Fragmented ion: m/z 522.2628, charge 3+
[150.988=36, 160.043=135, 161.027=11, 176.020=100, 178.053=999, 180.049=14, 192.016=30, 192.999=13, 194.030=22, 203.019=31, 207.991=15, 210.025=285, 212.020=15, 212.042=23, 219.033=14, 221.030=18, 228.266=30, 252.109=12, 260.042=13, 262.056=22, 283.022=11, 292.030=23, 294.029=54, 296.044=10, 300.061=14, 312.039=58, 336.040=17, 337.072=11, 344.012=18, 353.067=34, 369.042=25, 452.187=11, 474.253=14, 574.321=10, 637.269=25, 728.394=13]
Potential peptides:
* [Carbamidomethyl]-GHEAANVTGPAGEAVK: long shot
* GH[Carbamidomethyl]EAANVTGPAGEAVK: long shot
The peaks do not settle the modification site.
Precursor neutral mass: 1563.767 Da
Matched peaks (best match):
574.321 y6
728.394 y8
252.109 b2
452.187 b4
637.269 b6

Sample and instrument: This sample is of Temnothorax nylanderi origin. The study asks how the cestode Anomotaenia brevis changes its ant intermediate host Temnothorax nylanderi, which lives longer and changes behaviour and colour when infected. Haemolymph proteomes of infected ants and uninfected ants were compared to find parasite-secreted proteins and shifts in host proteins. The digest was prepared with trypsin. Fragmentation by HCD; spectra measured on Q Exactive HF.